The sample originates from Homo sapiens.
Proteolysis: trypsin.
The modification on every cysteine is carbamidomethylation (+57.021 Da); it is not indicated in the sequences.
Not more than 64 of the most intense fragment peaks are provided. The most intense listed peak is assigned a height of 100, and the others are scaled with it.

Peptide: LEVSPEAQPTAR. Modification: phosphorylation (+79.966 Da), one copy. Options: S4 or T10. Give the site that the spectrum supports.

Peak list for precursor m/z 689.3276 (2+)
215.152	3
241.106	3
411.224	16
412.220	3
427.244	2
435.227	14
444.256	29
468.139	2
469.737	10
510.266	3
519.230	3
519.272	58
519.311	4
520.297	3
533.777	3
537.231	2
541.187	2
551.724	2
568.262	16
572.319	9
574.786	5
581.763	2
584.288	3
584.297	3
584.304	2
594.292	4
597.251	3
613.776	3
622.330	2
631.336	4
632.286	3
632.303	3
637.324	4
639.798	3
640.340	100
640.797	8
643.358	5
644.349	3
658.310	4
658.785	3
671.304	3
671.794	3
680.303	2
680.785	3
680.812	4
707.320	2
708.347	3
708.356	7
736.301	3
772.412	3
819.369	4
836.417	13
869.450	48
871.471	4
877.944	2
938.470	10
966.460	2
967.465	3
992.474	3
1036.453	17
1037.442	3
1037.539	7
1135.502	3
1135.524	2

Modification site S4, peptide LEVS[+79.9663]PEAQPTAR. The fragment evidence, y8^2 at 435.227, y4 at 444.256 and y8 at 869.450, agrees with S4 but not with T10.

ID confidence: 99%
Ions assigned:
411.22 b4-H3PO4
435.23 y8^2
444.26 y4
469.74 y9-H3PO4^2
519.27 y10-H3PO4^2
568.26 y10^2
572.32 y5
637.32 b6-H3PO4
640.34 precursor-H3PO4^2
643.36 y6
680.81 precursor-NH3^2
708.36 b7-H3PO4
836.42 b8-H3PO4
869.45 y8
938.47 y9-H3PO4
1036.45 y9
1037.54 y10-H3PO4
1135.52 y10